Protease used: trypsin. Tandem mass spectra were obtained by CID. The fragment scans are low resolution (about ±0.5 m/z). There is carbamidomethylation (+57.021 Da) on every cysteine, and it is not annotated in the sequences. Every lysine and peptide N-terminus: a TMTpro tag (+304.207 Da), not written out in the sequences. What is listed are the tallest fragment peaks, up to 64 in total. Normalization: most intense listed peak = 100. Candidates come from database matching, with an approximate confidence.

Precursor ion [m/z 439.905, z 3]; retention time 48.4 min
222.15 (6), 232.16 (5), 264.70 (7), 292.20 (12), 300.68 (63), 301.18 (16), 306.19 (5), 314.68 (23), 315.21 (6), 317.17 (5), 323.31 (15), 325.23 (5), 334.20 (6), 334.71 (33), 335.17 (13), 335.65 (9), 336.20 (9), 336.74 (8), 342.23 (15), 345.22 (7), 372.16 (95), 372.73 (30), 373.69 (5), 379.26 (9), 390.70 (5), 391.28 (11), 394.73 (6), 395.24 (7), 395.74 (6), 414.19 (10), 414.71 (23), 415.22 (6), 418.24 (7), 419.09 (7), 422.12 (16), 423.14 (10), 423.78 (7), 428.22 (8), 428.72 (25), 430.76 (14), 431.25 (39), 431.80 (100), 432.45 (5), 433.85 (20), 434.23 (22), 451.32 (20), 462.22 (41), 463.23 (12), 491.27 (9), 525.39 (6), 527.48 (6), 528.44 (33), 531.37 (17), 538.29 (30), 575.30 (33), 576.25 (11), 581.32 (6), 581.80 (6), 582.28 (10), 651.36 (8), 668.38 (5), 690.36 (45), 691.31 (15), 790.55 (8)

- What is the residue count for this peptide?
  Residues: 7.

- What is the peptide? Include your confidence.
  WHDIWTR
Estimated probability: 0.90

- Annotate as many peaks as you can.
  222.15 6 none
232.16 5 none
264.70 7 none
292.20 12 none
300.68 63 none
301.18 16 none
306.19 5 none
314.68 23 b2++
315.21 6 none
317.17 5 none
323.31 15 none
325.23 5 none
334.20 6 none
334.71 33 none
335.17 13 none
335.65 9 none
336.20 9 none
336.74 8 none
342.23 15 none
345.22 7 none
372.16 95 b3++
372.73 30 none
373.69 5 none
379.26 9 none
390.70 5 none
391.28 11 none
394.73 6 none
395.24 7 none
395.74 6 none
414.19 10 none
414.71 23 y6++
415.22 6 none
418.24 7 none
419.09 7 none
422.12 16 none
423.14 10 none
423.78 7 none
428.22 8 none
428.72 25 b4++
430.76 14 none
431.25 39 none
431.80 100 none
432.45 5 none
433.85 20 none
434.23 22 precursor-H2O+++
451.32 20 none
462.22 41 y3
463.23 12 none
491.27 9 b1
525.39 6 none
527.48 6 none
528.44 33 none
531.37 17 none
538.29 30 none
575.30 33 y4
576.25 11 y4 isotope
581.32 6 none
581.80 6 none
582.28 10 none
651.36 8 none
668.38 5 none
690.36 45 y5
691.31 15 y5 isotope
790.55 8 none

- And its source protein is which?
  Nuclear envelope integral membrane protein 1 (NEMP1, O14524), residues 76 to 82.